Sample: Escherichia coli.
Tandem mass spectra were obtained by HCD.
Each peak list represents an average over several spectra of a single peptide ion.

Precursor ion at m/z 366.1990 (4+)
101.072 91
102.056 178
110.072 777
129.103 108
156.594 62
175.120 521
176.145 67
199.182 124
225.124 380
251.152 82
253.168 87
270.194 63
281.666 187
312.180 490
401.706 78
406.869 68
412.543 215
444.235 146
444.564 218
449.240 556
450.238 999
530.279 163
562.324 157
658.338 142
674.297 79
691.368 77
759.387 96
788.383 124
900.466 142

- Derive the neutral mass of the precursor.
  1460.767 Da [(m/z − 1.00728) × 4].

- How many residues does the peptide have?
  Peptide length = 11 residues.

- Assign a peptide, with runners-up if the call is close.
  LLRMEQELHHR
Posterior probability: 0.99
Close rivals: none in contention

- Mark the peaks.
    175.120 y1
  312.180 y2
  156.594 y2²⁺
  449.240 y3
  225.124 y3²⁺
  562.324 y4
  281.666 y4²⁺
  691.368 y5
  412.543 y9³⁺
  450.238 y10³⁺
  900.466 b7
  401.706 y6-NH3²⁺
  199.182 a2
  251.152 LH internal
  270.194 LR internal
  530.279 LRME internal
  101.072 imm(Q)
  102.056 imm(E)
  110.072 imm(H)

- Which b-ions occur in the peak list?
  b7.